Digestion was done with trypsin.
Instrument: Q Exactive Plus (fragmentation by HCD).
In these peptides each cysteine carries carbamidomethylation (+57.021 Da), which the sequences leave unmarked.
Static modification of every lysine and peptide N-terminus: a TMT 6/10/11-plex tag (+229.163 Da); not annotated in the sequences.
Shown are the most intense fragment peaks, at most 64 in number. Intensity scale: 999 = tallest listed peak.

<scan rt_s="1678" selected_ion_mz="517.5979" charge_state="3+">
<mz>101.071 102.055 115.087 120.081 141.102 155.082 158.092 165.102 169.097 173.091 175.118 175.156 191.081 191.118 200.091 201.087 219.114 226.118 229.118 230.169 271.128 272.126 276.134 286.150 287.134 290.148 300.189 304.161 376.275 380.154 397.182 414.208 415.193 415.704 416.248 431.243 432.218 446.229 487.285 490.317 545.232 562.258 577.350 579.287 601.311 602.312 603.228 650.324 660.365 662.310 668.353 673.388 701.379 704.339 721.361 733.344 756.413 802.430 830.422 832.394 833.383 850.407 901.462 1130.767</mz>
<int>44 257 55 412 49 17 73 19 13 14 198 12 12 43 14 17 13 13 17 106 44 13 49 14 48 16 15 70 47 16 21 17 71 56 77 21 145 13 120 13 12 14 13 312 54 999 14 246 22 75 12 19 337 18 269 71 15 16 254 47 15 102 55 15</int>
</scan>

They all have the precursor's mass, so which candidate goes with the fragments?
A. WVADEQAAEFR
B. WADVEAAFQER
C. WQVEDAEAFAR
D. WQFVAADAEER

B

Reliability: 99%
Peaks accounted for: 101.071 -> imm Q; 102.055 -> imm E; 120.081 -> imm F; 158.092 -> y1-NH3; 173.091 -> internal EA-CO; 175.118 -> y1; 191.118 -> internal AF-CO; 201.087 -> internal EA; 219.114 -> internal AF; 229.118 -> internal VE; 230.169 -> whole tag; 276.134 -> internal FQ; 286.150 -> y2-H2O; 287.134 -> y2-NH3; 290.148 -> y4(2+); 304.161 -> y2; 414.208 -> y3-H2O; 415.193 -> y3-NH3; 416.248 -> b1; 432.218 -> y3; 487.285 -> b2; 562.258 -> y4-NH3; 579.287 -> y4; 602.312 -> b3; 650.324 -> y5; 673.388 -> a4; 701.379 -> b4; 704.339 -> y6-NH3; 721.361 -> y6; 802.430 -> a5; 830.422 -> b5; 832.394 -> y7-H2O; 833.383 -> y7-NH3; 850.407 -> y7; 901.462 -> b6